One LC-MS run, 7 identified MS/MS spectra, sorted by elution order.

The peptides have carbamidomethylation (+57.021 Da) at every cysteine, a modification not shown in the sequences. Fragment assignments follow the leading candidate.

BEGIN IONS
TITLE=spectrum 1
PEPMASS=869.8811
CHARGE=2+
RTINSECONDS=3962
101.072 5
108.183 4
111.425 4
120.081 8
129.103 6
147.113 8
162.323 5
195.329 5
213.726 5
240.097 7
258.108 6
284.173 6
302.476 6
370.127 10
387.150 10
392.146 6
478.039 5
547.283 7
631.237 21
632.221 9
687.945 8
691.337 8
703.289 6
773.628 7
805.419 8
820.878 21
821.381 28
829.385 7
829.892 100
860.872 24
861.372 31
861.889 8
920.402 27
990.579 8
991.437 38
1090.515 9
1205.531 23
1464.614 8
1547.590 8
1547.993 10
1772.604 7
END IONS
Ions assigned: 147.11 is y1 +K, 547.28 is y5, 691.34 is y7 +GS, 920.40 is y9 +NN(deam), 991.44 is y10 +A, 1090.52 is y11 +V, 1205.53 is y12 +D, 258.11 is b2 +QE, 387.15 is b3 +E, 129.10 is y1-H2O, 1464.61 is y14-NH3, 240.10 is b2-H2O, 370.13 is b3-NH3, 631.24 is b5-H2O, 632.22 is b5-NH3, 101.07 is a1, 860.87 is parent-H2O²⁺, 861.37 is parent-NH3²⁺, 392.15 is int EFD, 120.08 is imm. F
Best match: QEEFDVANN(deam)GSSQANK
Assignment confidence: 85%
Other contenders: QEEFDVAN(deam)NGSSQANK, probability 10%
The peaks do not settle the modification site.
Mass error: +2.0 ppm; Species: Homo sapiens; Precursor neutral mass: 1737.748 Da

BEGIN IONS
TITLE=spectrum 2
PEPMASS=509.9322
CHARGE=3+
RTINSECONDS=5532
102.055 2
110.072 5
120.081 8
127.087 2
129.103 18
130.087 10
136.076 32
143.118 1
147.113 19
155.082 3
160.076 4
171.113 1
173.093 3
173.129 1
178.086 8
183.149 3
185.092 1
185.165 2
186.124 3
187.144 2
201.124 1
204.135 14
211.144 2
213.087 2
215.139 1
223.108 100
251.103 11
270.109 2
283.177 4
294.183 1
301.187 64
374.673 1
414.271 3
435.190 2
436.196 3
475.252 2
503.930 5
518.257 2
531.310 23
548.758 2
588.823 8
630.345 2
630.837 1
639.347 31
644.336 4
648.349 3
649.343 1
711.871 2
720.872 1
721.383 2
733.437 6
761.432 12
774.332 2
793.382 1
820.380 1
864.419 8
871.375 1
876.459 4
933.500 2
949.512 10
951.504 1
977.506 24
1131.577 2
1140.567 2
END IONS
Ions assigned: 147.11 is y1 +K, 204.14 is y2 +G, 301.19 is y3 +P, 414.27 is y4 +L, 531.31 is y10²⁺, 588.82 is y11²⁺ +D, 639.35 is y12²⁺ +T, 720.87 is y13²⁺ +Y, 251.10 is b2 +SY, 129.10 is y1-H2O, 130.09 is y1-NH3, 186.12 is y2-H2O, 283.18 is y3-H2O, 630.35 is y12-H2O²⁺, 630.84 is y12-NH3²⁺, 711.87 is y13-H2O²⁺, 548.76 is b10-H2O²⁺, 223.11 is a2, 503.93 is parent-H2O³⁺, 127.09 is int PG-CO, 155.08 is int PG, 173.09 is int TA, 183.15 is int LP-CO, 211.14 is int LP, 136.08 is imm. Y
Best match: SYTDYRVGTALPGK
Assignment confidence: 99%
Mass error: +1.2 ppm; Species: Homo sapiens; Precursor neutral mass: 1526.775 Da

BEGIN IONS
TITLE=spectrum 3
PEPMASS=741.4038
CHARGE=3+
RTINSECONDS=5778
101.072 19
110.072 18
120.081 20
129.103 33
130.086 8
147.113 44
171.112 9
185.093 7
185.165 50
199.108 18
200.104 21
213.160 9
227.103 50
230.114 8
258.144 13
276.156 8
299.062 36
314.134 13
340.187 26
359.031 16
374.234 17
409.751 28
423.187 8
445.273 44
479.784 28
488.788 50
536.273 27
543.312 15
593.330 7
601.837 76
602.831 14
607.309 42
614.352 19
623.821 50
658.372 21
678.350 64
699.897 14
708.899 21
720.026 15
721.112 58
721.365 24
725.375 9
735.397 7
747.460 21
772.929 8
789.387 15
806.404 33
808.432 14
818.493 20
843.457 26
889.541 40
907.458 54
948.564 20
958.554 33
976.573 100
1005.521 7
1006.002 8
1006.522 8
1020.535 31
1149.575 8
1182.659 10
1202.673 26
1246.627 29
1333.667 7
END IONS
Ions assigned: 147.11 is y1 +K, 276.16 is y2 +E, 423.19 is y3 +M(ox), 536.27 is y4 +I, 607.31 is y5 +A, 678.35 is y6 +A, 806.40 is y7 +Q, 907.46 is y8 +T, 1020.54 is y9 +L, 1149.58 is y10 +E, 1246.63 is y11 +P, 623.82 is y11²⁺, 1333.67 is y12 +S, 1005.52 is y18²⁺, 213.16 is b2 +VI, 747.46 is b6, 374.23 is b6²⁺, 818.49 is b7 +A, 409.75 is b7²⁺, 889.54 is b8 +A, 445.27 is b8²⁺, 976.57 is b9 +S, 488.79 is b9²⁺, 1202.67 is b11 +PE, 601.84 is b11²⁺, 658.37 is b12²⁺ +L, 708.90 is b13²⁺ +T, 772.93 is b14²⁺ +Q, 129.10 is y1-H2O, 130.09 is y1-NH3, 258.14 is y2-H2O, 543.31 is y5-CH4SO, 614.35 is y6-CH4SO, 789.39 is y7-NH3, 843.46 is y8-CH4SO, 958.55 is b9-H2O, 479.78 is b9-H2O²⁺, 593.33 is b11-NH3²⁺, 699.90 is b13-H2O²⁺, 185.17 is a2, 735.40 is parent-H2O³⁺, 185.09 is int SP, 199.11 is int PE-CO, 200.10 is int QA, 227.10 is int PE, 230.11 is int TQ, 314.13 is int SPE, 340.19 is int PEL, 101.07 is imm. Q, 110.07 is imm. H
Best match: VIHRLQAASPELTQAAIM(ox)EK
Assignment confidence: 99%
Mass error: +0.3 ppm; Species: Homo sapiens; Precursor neutral mass: 2221.190 Da

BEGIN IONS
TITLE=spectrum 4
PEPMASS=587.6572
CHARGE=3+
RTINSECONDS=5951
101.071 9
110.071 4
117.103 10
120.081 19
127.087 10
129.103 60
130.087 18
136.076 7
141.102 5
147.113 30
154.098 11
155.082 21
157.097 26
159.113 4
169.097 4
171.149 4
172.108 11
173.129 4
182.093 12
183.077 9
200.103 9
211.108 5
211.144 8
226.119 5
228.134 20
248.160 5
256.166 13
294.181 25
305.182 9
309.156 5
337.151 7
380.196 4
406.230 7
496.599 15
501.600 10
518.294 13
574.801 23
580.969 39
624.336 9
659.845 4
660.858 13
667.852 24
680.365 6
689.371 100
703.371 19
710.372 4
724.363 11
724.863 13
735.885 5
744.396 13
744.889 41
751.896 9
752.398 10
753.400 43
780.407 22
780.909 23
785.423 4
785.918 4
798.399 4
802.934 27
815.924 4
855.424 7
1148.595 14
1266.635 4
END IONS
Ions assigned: 147.11 is y1 +K, 248.16 is y2 +T, 305.18 is y3 +G, 406.23 is y4 +T, 518.29 is y10²⁺, 660.86 is y13²⁺ +GLD, 689.37 is y14²⁺ +G, 753.40 is y15²⁺ +Q, 802.93 is y16²⁺ +V, 157.10 is b2 +GV, 256.17 is b3 +V, 130.09 is y1-NH3, 680.37 is y14-H2O²⁺, 744.40 is y15-H2O²⁺, 744.89 is y15-NH3²⁺, 129.10 is a2, 228.13 is int VQ, 101.07 is imm. Q
Best match: GVVQGGLDTTRSALTGTK
Assignment confidence: 99%
Mass error: +3.9 ppm; Species: Homo sapiens; Precursor neutral mass: 1759.950 Da

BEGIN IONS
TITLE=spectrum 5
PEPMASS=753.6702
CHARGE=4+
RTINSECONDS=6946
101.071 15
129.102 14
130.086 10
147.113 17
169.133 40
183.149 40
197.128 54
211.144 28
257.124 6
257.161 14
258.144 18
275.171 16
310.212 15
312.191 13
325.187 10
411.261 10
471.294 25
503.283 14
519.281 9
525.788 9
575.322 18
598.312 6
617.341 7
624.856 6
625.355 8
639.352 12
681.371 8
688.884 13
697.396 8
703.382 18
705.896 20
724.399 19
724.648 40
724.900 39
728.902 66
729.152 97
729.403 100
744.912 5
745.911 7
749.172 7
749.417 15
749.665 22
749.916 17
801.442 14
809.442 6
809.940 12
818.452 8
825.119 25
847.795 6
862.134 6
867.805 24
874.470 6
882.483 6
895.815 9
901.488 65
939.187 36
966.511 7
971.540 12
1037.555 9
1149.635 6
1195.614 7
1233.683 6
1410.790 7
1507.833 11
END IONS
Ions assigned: 147.11 is y1 +K, 275.17 is y2 +Q, 471.29 is y4 +PV, 1410.79 is y12, 705.90 is y12²⁺, 1507.83 is y13 +P, 503.28 is y13³⁺, 818.45 is y14²⁺ +Q, 882.48 is y15²⁺ +Q, 825.12 is y22³⁺, 867.81 is y23³⁺ +Q, 901.49 is y24³⁺ +T, 939.19 is y25³⁺ +L, 971.54 is y26³⁺ +P, 728.90 is y26⁴⁺, 197.13 is b2 +VP, 310.21 is b3 +L, 411.26 is b4 +T, 1149.64 is b11, 575.32 is b11²⁺, 624.86 is b12²⁺ +V, 688.88 is b13²⁺ +Q, 801.44 is b15²⁺ +QP, 847.80 is b23³⁺, 129.10 is y1-H2O, 130.09 is y1-NH3, 257.16 is y2-H2O, 258.14 is y2-NH3, 745.91 is y13-NH3²⁺, 809.44 is y14-H2O²⁺, 809.94 is y14-NH3²⁺, 169.13 is a2, 749.17 is parent-H2O⁴⁺, 749.42 is parent-NH3⁴⁺, 183.15 is int PL-CO, 211.14 is int PL, 257.12 is int QQ, 312.19 is int PLT, 325.19 is int PQV, 101.07 is imm. Q, 625.36 is b12²⁺+i, 729.15 is y26⁴⁺+i, 729.40 is y26⁴⁺+2i, 749.67 is parent-NH3⁴⁺+i, 749.92 is parent-NH3⁴⁺+2i
Best match: VPLTQATRGPQVQQPPPSNRFLQPVQK
Assignment confidence: 99%
Mass error: +1.7 ppm; Species: Homo sapiens; Precursor neutral mass: 3010.652 Da

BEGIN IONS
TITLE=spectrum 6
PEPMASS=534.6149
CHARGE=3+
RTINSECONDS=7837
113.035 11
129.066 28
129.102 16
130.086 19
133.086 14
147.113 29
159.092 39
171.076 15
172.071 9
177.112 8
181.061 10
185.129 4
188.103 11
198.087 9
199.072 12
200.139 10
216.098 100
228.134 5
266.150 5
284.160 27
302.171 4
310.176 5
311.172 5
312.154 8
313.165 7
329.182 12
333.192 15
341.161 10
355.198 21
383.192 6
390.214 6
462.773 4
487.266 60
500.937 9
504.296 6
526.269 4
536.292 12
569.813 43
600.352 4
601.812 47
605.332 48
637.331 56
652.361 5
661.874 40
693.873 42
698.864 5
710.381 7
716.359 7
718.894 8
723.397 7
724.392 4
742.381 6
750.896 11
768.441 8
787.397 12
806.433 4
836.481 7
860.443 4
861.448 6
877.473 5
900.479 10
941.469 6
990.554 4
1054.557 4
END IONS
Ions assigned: 147.11 is y1 +K, 333.19 is y2 +W, 390.21 is y3 +G, 487.27 is y4 +P, 600.35 is y5 +L, 768.44 is y7 +PA, 462.77 is y8²⁺ +R, 536.29 is y9²⁺ +M(ox), 601.81 is y10²⁺ +M, 637.33 is y11²⁺ +A, 693.87 is y12²⁺ +L, 750.90 is y13²⁺ +N, 216.10 is b2 +TN, 329.18 is b3 +L, 129.10 is y1-H2O, 130.09 is y1-NH3, 1054.56 is y9-NH3, 504.30 is y9-CH4SO²⁺, 569.81 is y10-CH4SO²⁺, 605.33 is y11-CH4SO²⁺, 661.87 is y12-CH4SO²⁺, 718.89 is y13-CH4SO²⁺, 742.38 is y13-NH3²⁺, 198.09 is b2-H2O, 199.07 is b2-NH3, 311.17 is b3-H2O, 312.15 is b3-NH3, 383.19 is b4-NH3, 188.10 is a2, 185.13 is int LA, 200.14 is int NL-CO, 228.13 is int NL, 341.16 is int PGW, 159.09 is imm. W
Best match: TNLAMM(ox)RPALPGWK
Assignment confidence: 95%
Mass error: +0.7 ppm; Species: Homo sapiens; Precursor neutral mass: 1600.823 Da

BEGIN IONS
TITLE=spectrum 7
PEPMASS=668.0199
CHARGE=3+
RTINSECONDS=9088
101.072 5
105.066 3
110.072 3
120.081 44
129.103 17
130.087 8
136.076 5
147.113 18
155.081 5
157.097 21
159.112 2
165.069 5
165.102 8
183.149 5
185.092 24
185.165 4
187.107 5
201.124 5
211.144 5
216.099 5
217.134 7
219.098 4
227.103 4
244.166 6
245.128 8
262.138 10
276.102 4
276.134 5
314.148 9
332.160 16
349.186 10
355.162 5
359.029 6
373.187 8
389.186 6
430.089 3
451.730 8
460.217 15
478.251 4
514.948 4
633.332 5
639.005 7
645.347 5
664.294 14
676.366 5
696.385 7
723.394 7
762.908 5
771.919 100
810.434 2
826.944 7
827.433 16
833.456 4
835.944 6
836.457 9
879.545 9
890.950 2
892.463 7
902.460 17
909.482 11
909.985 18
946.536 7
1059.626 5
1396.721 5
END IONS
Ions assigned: 147.11 is y1 +K, 262.14 is y2 +D, 664.29 is y6, 645.35 is y12²⁺, 723.39 is y14²⁺ +GV, 771.92 is y15²⁺ +P, 835.94 is y16²⁺ +Q, 909.48 is y17²⁺ +F, 639.01 is y18³⁺ +P, 185.09 is b2 +SP, 332.16 is b3 +F, 460.22 is b4 +Q, 129.10 is y1-H2O, 130.09 is y1-NH3, 762.91 is y15-H2O²⁺, 826.94 is y16-H2O²⁺, 827.43 is y16-NH3²⁺, 314.15 is b3-H2O, 157.10 is a2, 155.08 is int PG, 183.15 is int LP-CO, 211.14 is int LP, 217.13 is int PF-CO, 245.13 is int PF, 276.13 is int FQ, 373.19 is int PFQ, 101.07 is imm. Q, 120.08 is imm. F, 909.99 is y17²⁺+i
Best match: SPFQPGVLGSRVLPSSMDK
Assignment confidence: 90%
Mass error: +1.3 ppm; Species: Homo sapiens; Precursor neutral mass: 2001.038 Da

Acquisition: The sample under study is from Homo sapiens. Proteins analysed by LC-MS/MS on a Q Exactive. Cleaved with trypsin. Spectra were acquired by HCD fragmentation.